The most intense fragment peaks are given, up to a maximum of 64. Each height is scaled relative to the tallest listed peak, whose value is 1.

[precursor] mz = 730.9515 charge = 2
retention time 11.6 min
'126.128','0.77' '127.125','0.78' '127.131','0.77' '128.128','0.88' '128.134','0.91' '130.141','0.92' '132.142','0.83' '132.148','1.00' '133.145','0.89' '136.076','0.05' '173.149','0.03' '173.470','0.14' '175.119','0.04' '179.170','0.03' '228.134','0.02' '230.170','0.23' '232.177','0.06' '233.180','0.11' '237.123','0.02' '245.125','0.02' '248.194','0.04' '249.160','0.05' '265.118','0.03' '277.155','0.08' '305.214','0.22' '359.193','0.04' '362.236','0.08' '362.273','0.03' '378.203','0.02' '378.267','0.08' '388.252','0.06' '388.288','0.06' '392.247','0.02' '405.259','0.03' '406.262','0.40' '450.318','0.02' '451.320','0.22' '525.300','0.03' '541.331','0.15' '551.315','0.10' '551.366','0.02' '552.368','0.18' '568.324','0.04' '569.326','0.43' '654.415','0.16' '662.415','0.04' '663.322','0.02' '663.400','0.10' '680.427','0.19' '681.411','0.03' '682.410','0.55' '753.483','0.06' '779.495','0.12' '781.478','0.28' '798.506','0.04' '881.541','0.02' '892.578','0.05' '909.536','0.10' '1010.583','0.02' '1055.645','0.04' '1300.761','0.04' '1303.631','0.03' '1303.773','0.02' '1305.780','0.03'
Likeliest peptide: (itraq8)-TYLVQTK(itraq8) (near certain)
Mods: an iTRAQ 8-plex tag on the N-terminus and an iTRAQ 8-plex tag on K7
Formula: C53[13C]14H113N15[15N]2O18
Monoisotopic mass: 1459.8860 Da
Cleavages seen: 6 of 6
From protein: Threonine--tRNA ligase, cytoplasmic (THS1, P04801)
Species: Saccharomyces cerevisiae
Precursor neutral mass: 1459.888 Da
Ion assignments: 682.410 is b3, 569.326 is b2, 406.262 is b1, 781.478 is b4, 451.320 is y1, 305.214 is tag ion, 680.427 is y3, 552.368 is y2, 654.415 is a3, 541.331 is a2, 779.495 is y4, 551.315 is b2-H2O, 909.536 is b5, 663.400 is y3-NH3, 378.267 is a1, 753.483 is a4, 136.076 is Imm-Y, 892.578 is y5, 662.415 is y3-H2O, 1055.645 is y6, 1010.583 is b6, 881.541 is a5

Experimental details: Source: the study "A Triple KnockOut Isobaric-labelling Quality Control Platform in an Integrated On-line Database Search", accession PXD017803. Sample species: Saccharomyces cerevisiae. Protease for the digest: trypsin. Fragmentation by HCD.